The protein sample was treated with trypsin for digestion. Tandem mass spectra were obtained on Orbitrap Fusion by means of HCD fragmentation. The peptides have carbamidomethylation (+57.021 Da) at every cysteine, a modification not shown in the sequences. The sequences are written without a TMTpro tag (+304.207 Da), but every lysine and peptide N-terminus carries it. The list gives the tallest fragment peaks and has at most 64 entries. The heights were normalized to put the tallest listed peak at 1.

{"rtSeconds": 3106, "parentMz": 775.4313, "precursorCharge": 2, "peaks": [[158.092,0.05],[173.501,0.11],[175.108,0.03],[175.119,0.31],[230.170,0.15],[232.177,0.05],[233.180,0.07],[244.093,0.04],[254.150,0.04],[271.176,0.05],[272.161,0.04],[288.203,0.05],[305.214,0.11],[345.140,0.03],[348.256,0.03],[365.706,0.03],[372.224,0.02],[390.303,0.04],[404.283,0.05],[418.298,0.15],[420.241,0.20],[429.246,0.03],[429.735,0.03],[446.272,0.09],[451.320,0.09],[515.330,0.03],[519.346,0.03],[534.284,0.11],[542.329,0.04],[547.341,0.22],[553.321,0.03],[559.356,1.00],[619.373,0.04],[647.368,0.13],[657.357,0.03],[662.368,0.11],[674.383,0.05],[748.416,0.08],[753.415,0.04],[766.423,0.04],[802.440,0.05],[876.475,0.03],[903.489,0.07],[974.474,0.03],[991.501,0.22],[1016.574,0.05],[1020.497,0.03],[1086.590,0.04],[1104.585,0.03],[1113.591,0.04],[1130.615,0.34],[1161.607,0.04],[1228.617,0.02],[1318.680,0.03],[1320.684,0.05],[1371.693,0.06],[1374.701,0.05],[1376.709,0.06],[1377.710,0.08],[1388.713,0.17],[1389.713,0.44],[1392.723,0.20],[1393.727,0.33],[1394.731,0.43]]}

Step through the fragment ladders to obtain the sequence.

A neutral mass of 1548.848 Da follows from the precursor at m/z 775.4313 with charge 2+.

We read the y series from the C-terminus, starting from water plus a proton (19.018):
y1 175.119: +156.101 = R
y2 288.203: +113.084 = L/I
y4 446.272: +158.069 = a mass that would fit A + S, or G + T
y5 559.356: +113.084 = L/I
y6 674.383: +115.027 = D
y7 802.440: +128.057 = Q
y8 903.489: +101.049 = T
y9 1016.574: +113.085 = L/I
y10 1130.615: +114.041 = N
MH+ exceeds the last y ion by 419.24, corresponding to D with the terminal +304.21

b ladder, starting at 1.007 for a proton, read from the N-terminus:
b1 420.241: +419.234 = D with the terminal +304.21
b2 534.284: +114.043 = N
b3 647.368: +113.084 = L/I
b4 748.416: +101.048 = T
b5 876.475: +128.059 = Q
b6 991.501: +115.026 = D
b7 1104.585: +113.084 = L/I
b8 1161.607: +57.022 = G
From the final b ion to the whole peptide (MH+ minus water): 370.24 = unidentified residues

Joining the ladders at b 1161.607 and y 288.203: 101.05 = T

Answer: the peptide is DNLTQDLGTLR, with calculated mass 1548.843 Da. These steps cannot tell L from I.

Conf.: 99%
Fragment assignments: 158.092 is y1-NH3; 175.119 is y1; 244.093 is internal QD; 254.150 is internal LGT-H2O; 271.176 is y2-NH3; 272.161 is internal LGT; 288.203 is y2; 305.214 is tag ion; 345.140 is internal TQD; 372.224 is y3-NH3; 420.241 is b1; 429.246 is y4-NH3; 446.272 is y4; 534.284 is b2; 542.329 is y5-NH3; 559.356 is y5; 619.373 is a3; 647.368 is b3; 657.357 is y6-NH3; 674.383 is y6; 748.416 is b4; 766.423 is precursor-H2O++; 802.440 is y7; 876.475 is b5; 903.489 is y8; 974.474 is b6-NH3; 991.501 is b6; 1016.574 is y9; 1104.585 is b7; 1113.591 is y10-NH3; 1130.615 is y10; 1161.607 is b8